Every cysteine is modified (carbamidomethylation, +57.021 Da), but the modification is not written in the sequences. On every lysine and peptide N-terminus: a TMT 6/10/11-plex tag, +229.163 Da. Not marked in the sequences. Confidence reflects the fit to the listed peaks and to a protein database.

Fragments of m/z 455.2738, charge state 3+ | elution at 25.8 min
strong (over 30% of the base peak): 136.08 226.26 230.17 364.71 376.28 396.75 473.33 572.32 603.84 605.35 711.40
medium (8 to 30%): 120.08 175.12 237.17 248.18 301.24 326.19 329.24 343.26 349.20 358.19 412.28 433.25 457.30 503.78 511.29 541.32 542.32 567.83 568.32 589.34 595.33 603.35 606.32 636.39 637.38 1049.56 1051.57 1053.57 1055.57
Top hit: LNDRYPK
Assignment confidence: almost certain
Could also be: none found
Mods: only the fixed ones
Calculated monoisotopic mass: 1362.8025 Da
Error: -2.2 ppm
Intensity explained: 51%
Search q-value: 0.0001
Order taken from the database: none
Fragment ions: y1 376.28 | y2 473.33 | y2^2+ 237.17 | y3 636.39 | y4^2+ 396.75 | y6^2+ 511.29 | b1 343.26 | b2 457.30 | b3 572.32 | b4^2+ 364.71 | b4-17 711.40 | immonium Y 136.08 | cleaved tag 230.17

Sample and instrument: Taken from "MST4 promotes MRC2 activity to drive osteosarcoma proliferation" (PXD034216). Sample organism: Homo sapiens. Enzymatic digestion was performed using trypsin. Fragmentation: HCD; instrument: Orbitrap Fusion.